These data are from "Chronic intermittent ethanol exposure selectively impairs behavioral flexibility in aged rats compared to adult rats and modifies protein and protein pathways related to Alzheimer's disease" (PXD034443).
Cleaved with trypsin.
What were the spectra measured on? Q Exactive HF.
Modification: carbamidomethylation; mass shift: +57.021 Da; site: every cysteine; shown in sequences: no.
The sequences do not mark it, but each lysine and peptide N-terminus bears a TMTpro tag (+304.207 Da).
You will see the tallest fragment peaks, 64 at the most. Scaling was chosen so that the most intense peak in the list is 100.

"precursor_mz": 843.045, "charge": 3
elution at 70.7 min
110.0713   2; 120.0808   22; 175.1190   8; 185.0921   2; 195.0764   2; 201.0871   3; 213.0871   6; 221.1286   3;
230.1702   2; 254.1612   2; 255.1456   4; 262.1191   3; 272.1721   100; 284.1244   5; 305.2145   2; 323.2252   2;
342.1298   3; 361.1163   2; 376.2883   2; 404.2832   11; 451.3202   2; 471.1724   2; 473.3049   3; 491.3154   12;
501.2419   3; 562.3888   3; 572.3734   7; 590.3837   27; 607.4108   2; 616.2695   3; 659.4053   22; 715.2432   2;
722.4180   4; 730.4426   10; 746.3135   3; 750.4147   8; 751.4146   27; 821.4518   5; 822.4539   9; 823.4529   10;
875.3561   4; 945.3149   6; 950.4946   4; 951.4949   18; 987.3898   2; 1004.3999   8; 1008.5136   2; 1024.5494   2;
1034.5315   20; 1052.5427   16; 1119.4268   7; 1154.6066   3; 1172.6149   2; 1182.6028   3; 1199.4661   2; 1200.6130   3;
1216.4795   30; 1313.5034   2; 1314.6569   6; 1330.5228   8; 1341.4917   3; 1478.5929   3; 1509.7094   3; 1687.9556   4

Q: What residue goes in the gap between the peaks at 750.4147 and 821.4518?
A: For a gap of 71.0371, the match is alanine (A), with residue mass 71.0371.

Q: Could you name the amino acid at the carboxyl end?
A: The residue is arginine (R).

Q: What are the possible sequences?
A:
1. VSVCAETFNPDEEEDNDPR (confident)

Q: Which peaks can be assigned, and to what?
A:
175.1190: y1+ +R
272.1721: y2+ +P
501.2419: y4+ +ND
616.2695: y5+ +D
404.2832: b1+ +V
491.3154: b2+ +S
590.3837: b3+ +V
750.4147: b4+ +C
821.4518: b5+ +A
950.4946: b6+ +E
254.1612: y2-H2O+
255.1456: y2-NH3+
473.3049: b2-H2O+
572.3734: b3-H2O+
376.2883: a1+
562.3888: a3+
722.4180: a4+
185.0921: int PD-CO
201.0871: int AE
213.0871: int PD
262.1191: int FN
342.1298: int PDE
361.1163: int CAE
471.1724: int PDEE
715.2432: int PDEEED
120.0808: Imm-F
305.2145: intact tag